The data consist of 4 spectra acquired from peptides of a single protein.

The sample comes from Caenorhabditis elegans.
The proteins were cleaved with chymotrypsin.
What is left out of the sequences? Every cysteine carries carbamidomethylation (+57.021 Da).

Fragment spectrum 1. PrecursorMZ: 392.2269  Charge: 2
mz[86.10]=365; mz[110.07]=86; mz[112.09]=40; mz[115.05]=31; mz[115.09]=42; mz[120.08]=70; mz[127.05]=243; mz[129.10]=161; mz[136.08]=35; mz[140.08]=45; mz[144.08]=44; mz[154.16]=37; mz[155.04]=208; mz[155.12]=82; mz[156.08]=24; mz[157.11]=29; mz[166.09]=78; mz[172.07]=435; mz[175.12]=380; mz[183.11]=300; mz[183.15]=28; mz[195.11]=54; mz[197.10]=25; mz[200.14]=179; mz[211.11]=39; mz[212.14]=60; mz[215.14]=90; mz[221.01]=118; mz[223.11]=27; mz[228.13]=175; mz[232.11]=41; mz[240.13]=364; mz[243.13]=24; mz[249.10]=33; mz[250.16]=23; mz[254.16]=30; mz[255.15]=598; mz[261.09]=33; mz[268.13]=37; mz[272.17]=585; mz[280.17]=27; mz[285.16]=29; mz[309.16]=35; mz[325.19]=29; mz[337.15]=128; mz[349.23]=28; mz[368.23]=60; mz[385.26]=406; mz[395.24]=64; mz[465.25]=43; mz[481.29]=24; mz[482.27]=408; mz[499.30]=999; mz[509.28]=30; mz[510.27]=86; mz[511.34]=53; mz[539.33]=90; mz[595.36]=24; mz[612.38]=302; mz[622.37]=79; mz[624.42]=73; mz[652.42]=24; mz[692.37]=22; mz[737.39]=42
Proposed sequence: GNINLPR
Match probability: 0.99
Close rivals: none
Annotation:
86.10 L/I immonium
112.09 R-17 immonium
144.08 a2
155.04 b2-17
157.11 y1-18
172.07 b2
175.12 y1
200.14 NI-28 internal
228.13 NI internal
250.16 y4^2+
254.16 y2-18
255.15 y2-17
268.13 b3-17
272.17 y2
285.16 b3
325.19 NLP internal
368.23 y3-17
385.26 y3
481.29 y4-18
482.27 y4-17
499.30 y4
595.36 y5-17
612.38 y5

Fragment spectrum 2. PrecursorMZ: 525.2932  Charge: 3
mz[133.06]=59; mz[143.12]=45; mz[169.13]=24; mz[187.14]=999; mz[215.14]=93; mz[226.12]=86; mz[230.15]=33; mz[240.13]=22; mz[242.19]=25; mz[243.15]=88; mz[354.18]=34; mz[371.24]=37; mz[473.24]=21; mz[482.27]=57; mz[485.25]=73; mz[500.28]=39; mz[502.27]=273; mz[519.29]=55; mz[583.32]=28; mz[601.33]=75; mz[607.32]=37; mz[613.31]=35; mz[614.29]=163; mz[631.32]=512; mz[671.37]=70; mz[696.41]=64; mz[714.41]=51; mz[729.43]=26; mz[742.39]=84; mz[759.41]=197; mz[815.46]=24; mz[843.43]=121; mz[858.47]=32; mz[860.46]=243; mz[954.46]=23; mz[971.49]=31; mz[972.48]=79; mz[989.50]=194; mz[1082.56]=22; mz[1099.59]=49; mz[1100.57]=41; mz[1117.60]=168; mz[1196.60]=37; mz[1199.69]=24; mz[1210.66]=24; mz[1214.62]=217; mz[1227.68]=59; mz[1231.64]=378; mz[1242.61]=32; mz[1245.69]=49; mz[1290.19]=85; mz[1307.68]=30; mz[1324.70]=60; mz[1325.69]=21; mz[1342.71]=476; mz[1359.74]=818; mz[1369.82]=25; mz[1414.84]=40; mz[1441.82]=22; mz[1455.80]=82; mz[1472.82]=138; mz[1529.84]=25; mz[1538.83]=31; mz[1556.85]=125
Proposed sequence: TLKNKETKEARAAN
Match probability: 0.99
Close rivals: none
Annotation:
133.06 y1
187.14 a2
215.14 b2
230.15 TK internal
242.19 LK internal
243.15 KN internal
371.24 KNK internal
473.24 NKET internal
485.25 y5-17
500.28 KNKE internal
502.27 y5
519.29 precursor-18^3+
607.32 y11-18^2+
613.31 y6-18
614.29 y6-17
631.32 y6
671.37 y12-18^2+
696.41 b6-18
714.41 b6
742.39 y7-17
759.41 y7
815.46 b7
843.43 y8-17
860.46 y8
971.49 y9-18
972.48 y9-17
989.50 y9
1099.59 y10-18
1100.57 y10-17
1117.60 y10
1214.62 y11-17
1231.64 y11
1342.71 y12-17
1359.74 y12
1441.82 b13
1455.80 y13-17
1472.82 y13

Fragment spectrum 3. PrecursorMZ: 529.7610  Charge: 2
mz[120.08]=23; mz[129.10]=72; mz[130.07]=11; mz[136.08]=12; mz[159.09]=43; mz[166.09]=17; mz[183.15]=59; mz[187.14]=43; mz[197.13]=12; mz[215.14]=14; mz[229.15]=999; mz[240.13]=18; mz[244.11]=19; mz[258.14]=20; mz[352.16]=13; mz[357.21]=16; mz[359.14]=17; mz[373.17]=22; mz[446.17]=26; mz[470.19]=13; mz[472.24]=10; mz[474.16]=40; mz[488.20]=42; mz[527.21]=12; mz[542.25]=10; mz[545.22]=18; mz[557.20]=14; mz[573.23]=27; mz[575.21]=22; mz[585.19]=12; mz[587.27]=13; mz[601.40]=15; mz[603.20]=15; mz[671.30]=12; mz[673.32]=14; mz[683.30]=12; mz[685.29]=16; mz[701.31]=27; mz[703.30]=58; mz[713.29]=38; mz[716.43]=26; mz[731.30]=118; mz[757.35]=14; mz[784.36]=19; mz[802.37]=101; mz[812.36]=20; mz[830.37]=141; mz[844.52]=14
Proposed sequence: KEDDGWVPI
Match probability: 0.99
Close rivals: none
Annotation:
159.09 W immonium
197.13 VP internal
229.15 y2
240.13 b2-18
244.11 GW internal
258.14 b2
359.14 DGW internal
373.17 b3
470.19 b4-18
474.16 DDGW internal
488.20 b4
527.21 b5-18
545.22 b5
703.30 a6
713.29 b6-18
731.30 b6
802.37 a7
812.36 b7-18
830.37 b7

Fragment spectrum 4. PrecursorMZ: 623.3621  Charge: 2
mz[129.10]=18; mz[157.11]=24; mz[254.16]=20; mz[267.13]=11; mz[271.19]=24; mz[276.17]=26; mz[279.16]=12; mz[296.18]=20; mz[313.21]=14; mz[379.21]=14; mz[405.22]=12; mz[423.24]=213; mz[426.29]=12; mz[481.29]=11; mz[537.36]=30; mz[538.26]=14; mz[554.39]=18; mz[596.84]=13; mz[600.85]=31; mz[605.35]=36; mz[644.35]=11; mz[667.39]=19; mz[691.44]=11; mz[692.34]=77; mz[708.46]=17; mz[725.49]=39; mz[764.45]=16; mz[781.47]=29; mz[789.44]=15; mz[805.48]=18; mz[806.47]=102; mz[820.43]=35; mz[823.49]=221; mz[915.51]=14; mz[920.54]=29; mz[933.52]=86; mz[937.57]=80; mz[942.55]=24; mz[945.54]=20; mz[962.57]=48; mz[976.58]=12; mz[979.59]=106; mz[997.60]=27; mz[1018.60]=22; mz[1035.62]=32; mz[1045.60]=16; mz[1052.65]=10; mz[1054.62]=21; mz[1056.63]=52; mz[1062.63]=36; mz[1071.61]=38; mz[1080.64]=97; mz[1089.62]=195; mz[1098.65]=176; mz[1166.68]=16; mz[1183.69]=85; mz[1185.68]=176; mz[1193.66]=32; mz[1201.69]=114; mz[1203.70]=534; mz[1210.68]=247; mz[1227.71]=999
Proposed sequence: RRLKPGDRTF
Match probability: 0.99
Close rivals: none
Annotation:
267.13 y2
296.18 b2-17
313.21 b2
405.22 y3-18
423.24 y3
426.29 b3
481.29 b8-18^2+
537.36 b4-17
538.26 y4
554.39 b4
691.44 b6-17
692.34 y6
708.46 b6
805.48 b7-18
806.47 b7-17
820.43 y7
823.49 b7
915.51 y8-18
933.52 y8
962.57 b8-17
979.59 b8
1052.65 a9
1062.63 b9-18
1071.61 y9-18
1080.64 b9
1089.62 y9

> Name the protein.
Lupus La protein (ssb-1, O01806).

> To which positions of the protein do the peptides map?
GNINLPR (25-31), KEDDGWVPI (40-48), RRLKPGDRTF (142-151), TLKNKETKEARAAN (190-203).

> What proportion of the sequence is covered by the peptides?
Coverage 10% (40/396 residues).